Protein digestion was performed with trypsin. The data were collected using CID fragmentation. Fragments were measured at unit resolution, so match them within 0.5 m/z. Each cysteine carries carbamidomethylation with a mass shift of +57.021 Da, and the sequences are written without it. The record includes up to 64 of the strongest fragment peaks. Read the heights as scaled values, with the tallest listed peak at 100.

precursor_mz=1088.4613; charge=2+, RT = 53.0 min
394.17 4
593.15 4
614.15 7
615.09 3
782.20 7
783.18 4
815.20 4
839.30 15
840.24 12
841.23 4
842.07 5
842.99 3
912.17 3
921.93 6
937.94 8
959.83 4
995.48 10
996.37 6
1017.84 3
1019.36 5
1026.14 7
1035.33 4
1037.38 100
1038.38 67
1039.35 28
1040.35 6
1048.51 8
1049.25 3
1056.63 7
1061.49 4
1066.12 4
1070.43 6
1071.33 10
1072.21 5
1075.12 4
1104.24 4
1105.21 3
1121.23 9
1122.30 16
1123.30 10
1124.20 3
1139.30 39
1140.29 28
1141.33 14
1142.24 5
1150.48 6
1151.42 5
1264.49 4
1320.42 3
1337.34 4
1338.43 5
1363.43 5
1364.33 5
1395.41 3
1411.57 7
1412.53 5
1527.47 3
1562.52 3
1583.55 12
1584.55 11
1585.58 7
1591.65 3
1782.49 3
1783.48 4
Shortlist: {"ADFCVGDM(ox)NLPTGPAGYSCK": "high"}
Elemental formula: C91H138N24O32S3
Theoretical neutral mass: 2174.9071 Da
Precursor error: +0.4 ppm
Matched intensity: 67%
Observed mass: 2174.908 Da
Peptide ends: one end was not made by the enzyme
Order not fixed by the main ion series: A1-D2, C4-V5, G6-D7, P11-T12, P14-A15, G16-Y17, S18-K20
Fragment ions: 394.17 = y3; 593.15 = b5; 614.15 = y5; 615.09 = y5 M+1; 782.20 = y7; 783.18 = y7 M+1; 839.30 = y8; 912.17 = b8; 921.93 = y17++; 995.48 = y18++; 1019.36 = y10-H2O; 1026.14 = b9; 1037.38 = y10; 1038.38 = y10 M+1; 1121.23 = b10-H2O; 1122.30 = b10-NH3; 1123.30 = b10-NH3 M+1; 1139.30 = b10; 1140.29 = b10 M+1; 1150.48 = y11; 1151.42 = y11 M+1; 1264.49 = y12; 1320.42 = b12-NH3; 1337.34 = b12; 1411.57 = y13; 1412.53 = y13 M+1; 1562.52 = b15; 1583.55 = y15; 1584.55 = y15 M+1; 1591.65 = a16